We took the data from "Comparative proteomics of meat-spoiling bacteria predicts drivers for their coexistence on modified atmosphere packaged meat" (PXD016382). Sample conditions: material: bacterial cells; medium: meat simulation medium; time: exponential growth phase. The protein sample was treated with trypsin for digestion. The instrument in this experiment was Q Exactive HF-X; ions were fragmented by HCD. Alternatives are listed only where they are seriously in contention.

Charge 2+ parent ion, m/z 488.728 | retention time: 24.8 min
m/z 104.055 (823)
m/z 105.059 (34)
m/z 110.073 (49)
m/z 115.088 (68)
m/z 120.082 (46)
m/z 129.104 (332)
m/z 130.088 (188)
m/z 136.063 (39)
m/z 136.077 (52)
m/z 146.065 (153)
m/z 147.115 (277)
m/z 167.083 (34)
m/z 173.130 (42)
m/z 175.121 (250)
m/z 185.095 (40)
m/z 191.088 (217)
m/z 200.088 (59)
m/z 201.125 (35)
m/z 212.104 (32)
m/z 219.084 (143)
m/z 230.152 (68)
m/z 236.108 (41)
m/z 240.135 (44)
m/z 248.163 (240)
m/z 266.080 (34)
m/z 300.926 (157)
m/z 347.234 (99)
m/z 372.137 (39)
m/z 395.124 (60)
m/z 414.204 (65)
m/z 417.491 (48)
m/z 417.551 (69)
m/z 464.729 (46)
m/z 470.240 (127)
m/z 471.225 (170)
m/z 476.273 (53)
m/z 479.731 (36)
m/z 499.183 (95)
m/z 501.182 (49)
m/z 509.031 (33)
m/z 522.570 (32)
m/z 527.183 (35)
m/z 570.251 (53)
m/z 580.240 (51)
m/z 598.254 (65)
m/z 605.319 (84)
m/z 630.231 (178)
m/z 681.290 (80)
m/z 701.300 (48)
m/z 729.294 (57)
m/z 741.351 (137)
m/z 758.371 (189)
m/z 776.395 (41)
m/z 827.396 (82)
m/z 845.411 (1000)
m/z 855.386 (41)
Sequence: MSH[Oxidation]EEVTK, probability 0.60 or M[Oxidation]SHEEVTK, probability 0.40
Taxon: Leuconostoc gelidum
Neutral mass: 975.441 Da
Fragment ions under the best match: 147.115 y1+; 248.163 y2+; 347.234 y3+; 476.273 y4+; 605.319 y5+; 758.371 y6+; 845.411 y7+; 219.084 b2+; 372.137 b3+; 501.182 b4+; 630.231 b5+; 729.294 b6+; 129.104 y1-H2O+; 130.088 y1-NH3+; 230.152 y2-H2O+; 741.351 y6-NH3+; 827.396 y7-H2O+; 414.204 y7-H2O++; 191.088 a2+; 701.300 a6+; 479.731 prec-H2O++; 173.130 VT-CO internal; 201.125 VT internal; 499.183 SH[Oxidation]EE internal; 104.055 imm(M); 110.073 imm(H); 105.059 imm(M) isotope